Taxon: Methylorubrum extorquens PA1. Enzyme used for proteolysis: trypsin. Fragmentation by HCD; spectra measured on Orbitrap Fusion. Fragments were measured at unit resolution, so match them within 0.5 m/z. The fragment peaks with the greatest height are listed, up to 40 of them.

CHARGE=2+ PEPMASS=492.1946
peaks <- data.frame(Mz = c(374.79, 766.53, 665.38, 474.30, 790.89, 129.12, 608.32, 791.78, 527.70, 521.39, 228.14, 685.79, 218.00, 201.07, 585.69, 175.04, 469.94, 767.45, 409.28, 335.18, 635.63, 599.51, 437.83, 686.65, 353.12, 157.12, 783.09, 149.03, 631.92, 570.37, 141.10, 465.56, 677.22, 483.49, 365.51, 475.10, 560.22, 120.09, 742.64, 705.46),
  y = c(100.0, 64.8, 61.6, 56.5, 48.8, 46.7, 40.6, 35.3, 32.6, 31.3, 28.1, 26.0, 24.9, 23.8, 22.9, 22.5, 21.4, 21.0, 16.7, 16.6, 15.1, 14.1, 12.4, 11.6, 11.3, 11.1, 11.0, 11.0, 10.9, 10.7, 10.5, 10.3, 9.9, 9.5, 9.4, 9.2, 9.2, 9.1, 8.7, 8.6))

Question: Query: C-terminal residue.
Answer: It is arginine (R).

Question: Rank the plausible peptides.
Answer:
  GC(cam)TGSWC(cam)R (99%)

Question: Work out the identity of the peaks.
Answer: {"y6": 766.53, "y5": 665.38, "y4": 608.32, "y3": 521.39, "b2": 218.00, "y1": 175.04, "y6 iso1": 767.45, "y2": 335.18, "y1-H2O": 157.12, "precursor-H2O 2+": 483.49}

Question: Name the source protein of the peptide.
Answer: SH3b domain-containing protein (KEC54_02025, A0A1P8QL16), residues 159 to 166; number of other genes with the same peptide: 1.

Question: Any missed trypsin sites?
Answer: Missed sites: 0.